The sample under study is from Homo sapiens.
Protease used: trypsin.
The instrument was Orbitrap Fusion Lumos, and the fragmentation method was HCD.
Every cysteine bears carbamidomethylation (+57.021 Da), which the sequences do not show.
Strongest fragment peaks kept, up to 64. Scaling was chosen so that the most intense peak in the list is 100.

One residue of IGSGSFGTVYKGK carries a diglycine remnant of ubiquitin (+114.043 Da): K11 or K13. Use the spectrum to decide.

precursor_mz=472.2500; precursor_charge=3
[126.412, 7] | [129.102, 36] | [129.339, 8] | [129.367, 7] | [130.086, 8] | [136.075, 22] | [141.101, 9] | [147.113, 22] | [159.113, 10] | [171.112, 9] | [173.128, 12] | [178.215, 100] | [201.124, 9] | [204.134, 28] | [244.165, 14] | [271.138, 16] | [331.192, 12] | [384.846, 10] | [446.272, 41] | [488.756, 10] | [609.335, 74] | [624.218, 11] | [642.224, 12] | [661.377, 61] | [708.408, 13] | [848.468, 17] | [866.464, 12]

K11 is the modified position, so the peptide reads IGSGSFGTVYK(+114.04)GK. It is K11, and not K13, that fits y1 at 147.113 and y2 at 204.134.

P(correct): 0.99
Fragment annotation:
* 609.335 = y4
* 446.272 = y3
* 129.102 = y1-H2O
* 204.134 = y2
* 136.075 = imm. Y
* 147.113 = y1
* 848.468 = y7-H2O
* 708.408 = y5
* 866.464 = y7
* 173.128 = internal-TV-CO
* 171.112 = b2
* 201.124 = internal-TV
* 130.086 = y1-NH3